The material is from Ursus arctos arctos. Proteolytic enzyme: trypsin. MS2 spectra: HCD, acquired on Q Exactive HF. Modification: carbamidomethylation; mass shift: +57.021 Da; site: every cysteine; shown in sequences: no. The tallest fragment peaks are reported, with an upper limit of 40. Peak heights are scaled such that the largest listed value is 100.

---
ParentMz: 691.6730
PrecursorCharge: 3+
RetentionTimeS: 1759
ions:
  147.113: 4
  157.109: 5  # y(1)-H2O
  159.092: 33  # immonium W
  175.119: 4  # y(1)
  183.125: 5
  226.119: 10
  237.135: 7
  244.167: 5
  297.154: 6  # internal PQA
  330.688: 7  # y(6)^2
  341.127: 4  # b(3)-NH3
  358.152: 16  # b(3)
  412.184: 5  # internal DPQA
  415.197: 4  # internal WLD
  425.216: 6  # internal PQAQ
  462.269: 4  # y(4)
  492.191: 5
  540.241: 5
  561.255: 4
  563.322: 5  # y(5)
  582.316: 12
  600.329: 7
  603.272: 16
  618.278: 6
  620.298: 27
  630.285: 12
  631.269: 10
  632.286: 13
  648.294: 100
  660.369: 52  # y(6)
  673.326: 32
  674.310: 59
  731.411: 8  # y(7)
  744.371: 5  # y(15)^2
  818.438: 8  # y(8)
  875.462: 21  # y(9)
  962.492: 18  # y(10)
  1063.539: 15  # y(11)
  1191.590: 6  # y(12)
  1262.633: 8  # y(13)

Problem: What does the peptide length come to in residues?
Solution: 20 amino acid residues.

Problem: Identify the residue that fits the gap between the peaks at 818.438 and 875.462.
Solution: Observed 57.024, residue mass 57.021, matched to glycine (G).

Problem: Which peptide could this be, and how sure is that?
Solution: GNWLDPQAQTSGSAPTSSLR - 99%

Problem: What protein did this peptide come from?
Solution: Sex hormone-binding globulin (SHBG, A0A452QA18, Ursus americanus), residues 199 to 218; the same sequence is also encoded elsewhere (other genes: 2).

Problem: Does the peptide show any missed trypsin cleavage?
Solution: There are none.

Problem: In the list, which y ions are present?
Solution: y1, y4, y5, y6, y7, y8, y9, y10, y11, y12, y13 and y15.